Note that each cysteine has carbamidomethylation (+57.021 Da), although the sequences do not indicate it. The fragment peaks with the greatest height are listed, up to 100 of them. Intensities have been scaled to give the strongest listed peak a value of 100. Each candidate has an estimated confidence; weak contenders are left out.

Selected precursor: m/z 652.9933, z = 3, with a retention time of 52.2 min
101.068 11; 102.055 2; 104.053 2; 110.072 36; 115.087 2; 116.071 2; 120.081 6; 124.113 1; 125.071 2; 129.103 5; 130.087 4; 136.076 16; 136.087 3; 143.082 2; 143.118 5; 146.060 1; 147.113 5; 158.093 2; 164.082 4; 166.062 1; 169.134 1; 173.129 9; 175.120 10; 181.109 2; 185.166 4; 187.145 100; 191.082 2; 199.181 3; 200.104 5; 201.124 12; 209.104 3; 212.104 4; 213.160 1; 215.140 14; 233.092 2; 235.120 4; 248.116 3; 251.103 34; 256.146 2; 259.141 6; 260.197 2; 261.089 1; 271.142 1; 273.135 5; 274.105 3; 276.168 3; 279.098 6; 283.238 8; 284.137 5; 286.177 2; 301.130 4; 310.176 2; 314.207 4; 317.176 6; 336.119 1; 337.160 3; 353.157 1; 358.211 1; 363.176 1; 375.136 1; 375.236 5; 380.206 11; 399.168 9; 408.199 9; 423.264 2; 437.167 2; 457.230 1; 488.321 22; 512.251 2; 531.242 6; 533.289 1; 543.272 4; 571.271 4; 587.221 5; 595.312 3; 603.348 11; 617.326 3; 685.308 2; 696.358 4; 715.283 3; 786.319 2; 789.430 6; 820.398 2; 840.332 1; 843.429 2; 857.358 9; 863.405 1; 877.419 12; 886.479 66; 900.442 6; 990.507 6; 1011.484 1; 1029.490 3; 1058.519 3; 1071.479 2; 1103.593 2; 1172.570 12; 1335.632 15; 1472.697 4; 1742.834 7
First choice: TIAAGAHYNGDPWDIVTR, 0.99
Elemental formula: C87H129N25O27; Calculated monoisotopic mass: 1955.9490 Da; Error: +4.6 ppm; Explained intensity: 57%; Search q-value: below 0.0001; Protein: Alcohol dehydrogenase iron-type/glycerol dehydrogenase GldA domain-containing protein (HMPREF9195_02382, A0AA87TDX6); Position in protein: 106-123
Annotation:
ion	m/z
y1	175.120
y2	276.168
y3	375.236
y4	488.321
y5	603.348
y6	789.430
y7	886.479
y10	1172.570
y11	1335.632
y12	1472.697
y16	1742.834
b2	215.140
b3	286.177
y1-NH3	158.093
y2-NH3	259.141
y3-NH3	358.211
y16-NH3²⁺	863.405
a2	187.145
int. AA-CO	115.087
int. AA	143.082
int. AH-CO	181.109
int. IV-CO	185.166
int. AAG	200.104
int. AH	209.104
int. IV	213.160
int. AAGA	271.142
int. HY-CO	273.135
int. HY	301.130
int. DPW	399.168
int. PWDI	512.251
immonium H	110.072
immonium Y	136.076
Likely interfering peptide: SIILGSAEMLNR, charge 2, m/z 652.36; its peaks: b2 201.124, b3 314.207, y4 533.289, y7 820.398, y8 877.419, y9 990.507, y10 1103.593

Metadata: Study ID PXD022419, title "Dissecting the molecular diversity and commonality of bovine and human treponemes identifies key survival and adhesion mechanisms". Conditions of this sample: material: cell pellet. Proteins were subjected to digestion with trypsin. Run on Q Exactive.